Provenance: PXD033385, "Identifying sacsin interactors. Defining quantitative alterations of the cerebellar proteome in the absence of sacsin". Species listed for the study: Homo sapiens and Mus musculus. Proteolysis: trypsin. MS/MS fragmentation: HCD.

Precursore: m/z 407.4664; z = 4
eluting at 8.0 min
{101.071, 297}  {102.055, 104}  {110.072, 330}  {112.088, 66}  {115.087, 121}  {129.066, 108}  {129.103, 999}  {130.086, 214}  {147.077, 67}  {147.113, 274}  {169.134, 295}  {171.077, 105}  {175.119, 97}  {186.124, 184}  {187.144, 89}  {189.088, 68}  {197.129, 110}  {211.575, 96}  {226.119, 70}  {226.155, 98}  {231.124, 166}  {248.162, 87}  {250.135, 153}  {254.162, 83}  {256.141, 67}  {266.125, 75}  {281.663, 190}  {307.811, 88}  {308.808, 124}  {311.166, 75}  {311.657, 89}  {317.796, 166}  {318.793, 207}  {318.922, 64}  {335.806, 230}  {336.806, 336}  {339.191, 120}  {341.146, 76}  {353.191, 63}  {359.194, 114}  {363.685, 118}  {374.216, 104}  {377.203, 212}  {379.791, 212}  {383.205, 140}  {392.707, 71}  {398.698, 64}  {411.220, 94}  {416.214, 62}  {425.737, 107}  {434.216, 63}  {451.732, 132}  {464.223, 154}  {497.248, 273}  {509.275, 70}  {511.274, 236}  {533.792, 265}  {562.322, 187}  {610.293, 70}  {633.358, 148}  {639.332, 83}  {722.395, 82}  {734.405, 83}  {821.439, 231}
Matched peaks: {"101.071": "Imm-Q", "102.055": "Imm-E", "110.072": "Imm-H", "129.103": "y1-18", "130.086": "y1-17", "147.113": "y1", "189.088": "a2", "281.663": "y5^2", "359.194": "y3-18", "377.203": "y3", "411.220": "y8^2", "416.214": "int. GKTE", "464.223": "b4-18", "509.275": "y10^2", "562.322": "y5", "610.293": "b5", "633.358": "y6", "734.405": "y7", "821.439": "y8"}
Possible identities: {"TDKHQPVSTAGKTEK": "99%"}
PTMs: none
Theoretical neutral mass: 1625.8373 Da
Error: -0.5 ppm
Bonds covered: 7 of 14
From protein: Ankyrin-2 (ANK2, Q01484)
Position in protein: 1945-1959
Protein's organism: Homo sapiens
Order taken from the database: T1-Q5, P6-V7, G11-K12, T13-E14